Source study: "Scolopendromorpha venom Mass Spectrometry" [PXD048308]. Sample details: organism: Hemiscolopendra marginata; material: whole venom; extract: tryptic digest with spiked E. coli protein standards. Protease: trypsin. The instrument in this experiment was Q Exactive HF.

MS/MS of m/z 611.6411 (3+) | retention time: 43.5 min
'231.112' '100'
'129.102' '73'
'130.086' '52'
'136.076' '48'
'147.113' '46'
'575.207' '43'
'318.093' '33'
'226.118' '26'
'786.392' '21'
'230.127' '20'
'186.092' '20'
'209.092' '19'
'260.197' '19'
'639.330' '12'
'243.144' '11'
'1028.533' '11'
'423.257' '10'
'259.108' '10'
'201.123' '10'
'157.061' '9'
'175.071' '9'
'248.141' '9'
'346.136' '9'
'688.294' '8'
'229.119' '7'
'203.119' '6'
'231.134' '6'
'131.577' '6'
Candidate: QFSDDIVNKFTDYLK, 90%
Formula: C84H125N19O27; Error: +1.2 ppm; Backbone bonds with an ion: 6 of 14; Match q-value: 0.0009; Precursor neutral mass: 1831.901 Da; Order not fixed by the main ion series: Q1-V7, N8-K9, T11-D12
Peak assignments:
y1-H2O 129.102
y1-NH3 130.086
imm Y 136.076
y1 147.113
int. NK 243.144
a2 248.141
b2-NH3 259.108
y2 260.197
int. SDD 318.093
b3-NH3 346.136
y3 423.257
b5-H2O 575.207
y5 639.330
b6-H2O 688.294
y6 786.392
y8 1028.533